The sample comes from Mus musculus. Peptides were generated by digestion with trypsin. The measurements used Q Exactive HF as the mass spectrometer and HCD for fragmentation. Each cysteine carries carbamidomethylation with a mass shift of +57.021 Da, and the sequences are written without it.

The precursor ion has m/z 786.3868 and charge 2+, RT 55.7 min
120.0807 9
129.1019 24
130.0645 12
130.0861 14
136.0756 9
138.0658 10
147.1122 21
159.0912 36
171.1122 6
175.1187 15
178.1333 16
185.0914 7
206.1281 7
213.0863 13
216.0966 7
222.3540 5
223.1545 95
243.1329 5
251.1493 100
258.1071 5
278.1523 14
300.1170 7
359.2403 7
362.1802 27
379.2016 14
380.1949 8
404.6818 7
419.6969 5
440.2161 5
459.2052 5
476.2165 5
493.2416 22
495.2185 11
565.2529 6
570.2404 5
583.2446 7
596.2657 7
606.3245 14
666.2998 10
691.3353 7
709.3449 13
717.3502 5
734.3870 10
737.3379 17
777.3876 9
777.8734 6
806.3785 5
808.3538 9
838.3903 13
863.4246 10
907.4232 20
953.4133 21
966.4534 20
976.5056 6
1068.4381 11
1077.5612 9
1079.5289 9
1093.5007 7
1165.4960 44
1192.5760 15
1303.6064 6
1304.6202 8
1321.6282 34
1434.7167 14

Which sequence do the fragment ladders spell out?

Precursor record: m/z 786.3868 | charge 2+ | neutral mass 1570.759 Da.

In the y series, reading runs from the C-terminus and begins at water plus a proton (19.018):
y1 147.1122: +128.0944 = K
y2 278.1523: +131.0401 = M
y3 379.2016: +101.0493 = T
y4 493.2416: +114.0400 = N
y5 606.3245: +113.0829 = L/I
y6 734.3870: +128.0625 = Q
y7 863.4246: +129.0376 = E
y8 976.5056: +113.0810 = L/I
y9 1077.5612: +101.0556 = T
y10 1192.5760: +115.0148 = D
y11 1321.6282: +129.0522 = E
y12 1434.7167: +113.0885 = L/I
From the final y ion to the full peptide (MH+): 137.05 = H

b series | from N-terminus | start H+ (1.007):
b2 251.1493: +250.1420 = possibly H + L/I
b3 380.1949: +129.0456 = E
b4 495.2185: +115.0236 = D
b5 596.2657: +101.0472 = T
b6 709.3449: +113.0792 = L/I
b7 838.3903: +129.0454 = E
b8 966.4534: +128.0631 = Q
b9 1079.5289: +113.0755 = L/I

Peptide: HLEDTLEQLNTMK | calculated mass: 1570.766 Da. The ladders do not distinguish L from I.

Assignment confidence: high, 99%
Fragment assignments: 129.1019 -> y1-H2O | 130.0861 -> y1-NH3 | 147.1122 -> y1 | 216.0966 -> NT internal | 223.1545 -> a2 | 243.1329 -> LE internal | 251.1493 -> b2 | 258.1071 -> EQ internal | 278.1523 -> y2 | 362.1802 -> b3-H2O | 379.2016 -> y3 | 380.1949 -> b3 | 419.6969 -> b7(2+) | 459.2052 -> LEDT internal | 476.2165 -> y4-NH3 | 493.2416 -> y4 | 495.2185 -> b4 | 596.2657 -> b5 | 606.3245 -> y5 | 691.3353 -> b6-H2O | 709.3449 -> b6 | 717.3502 -> y6-NH3 | 734.3870 -> y6 | 777.3876 -> precursor-H2O(2+) | 777.8734 -> precursor-NH3(2+) | 838.3903 -> b7 | 863.4246 -> y7 | 966.4534 -> b8 | 976.5056 -> y8 | 1077.5612 -> y9 | 1079.5289 -> b9 | 1192.5760 -> y10 | 1303.6064 -> y11-H2O | 1304.6202 -> y11-NH3 | 1321.6282 -> y11 | 1434.7167 -> y12
Probable co-eluting peptide: TPSNEHAAVWVPDSEATVCMR/3 at m/z 786.36, with 175.1187 -> y1 | 565.2529 -> y4 | 666.2998 -> y5 | 737.3379 -> y6 | 808.3538 -> b8 | 907.4232 -> b9 | 953.4133 -> y8 | 1068.4381 -> y9 | 1093.5007 -> b10 | 1165.4960 -> y10